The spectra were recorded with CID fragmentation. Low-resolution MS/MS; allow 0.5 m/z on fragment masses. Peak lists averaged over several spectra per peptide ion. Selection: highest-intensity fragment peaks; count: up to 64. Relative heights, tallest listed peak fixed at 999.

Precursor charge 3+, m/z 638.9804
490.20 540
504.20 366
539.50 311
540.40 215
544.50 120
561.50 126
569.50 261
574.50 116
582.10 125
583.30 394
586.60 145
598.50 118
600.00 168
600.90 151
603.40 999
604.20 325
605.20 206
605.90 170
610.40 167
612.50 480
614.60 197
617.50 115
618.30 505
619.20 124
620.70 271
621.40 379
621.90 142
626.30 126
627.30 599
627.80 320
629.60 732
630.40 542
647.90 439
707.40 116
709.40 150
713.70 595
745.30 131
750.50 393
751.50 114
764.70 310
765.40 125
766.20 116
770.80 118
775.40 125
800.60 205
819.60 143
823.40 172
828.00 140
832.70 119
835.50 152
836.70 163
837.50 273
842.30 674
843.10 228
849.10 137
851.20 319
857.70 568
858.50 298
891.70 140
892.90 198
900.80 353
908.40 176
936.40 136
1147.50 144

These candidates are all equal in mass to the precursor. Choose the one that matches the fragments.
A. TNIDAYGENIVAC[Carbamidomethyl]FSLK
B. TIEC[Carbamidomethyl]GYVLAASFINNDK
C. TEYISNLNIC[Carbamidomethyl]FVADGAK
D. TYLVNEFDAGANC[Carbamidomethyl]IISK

B, TIEC[Carbamidomethyl]GYVLAASFINNDK.

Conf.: 0.99
Fragment ions: 490.20 is y4 or y9++ | 504.20 is b4 or b9++ | 574.50 is b11-H2O++ | 583.30 is b11++ | 603.40 is y5 | 647.90 is b12-H2O++ | 713.70 is b13++ | 750.50 is y6 | 751.50 is y6 iso1 | 823.40 is b7 | 837.50 is y7 | 851.20 is y15++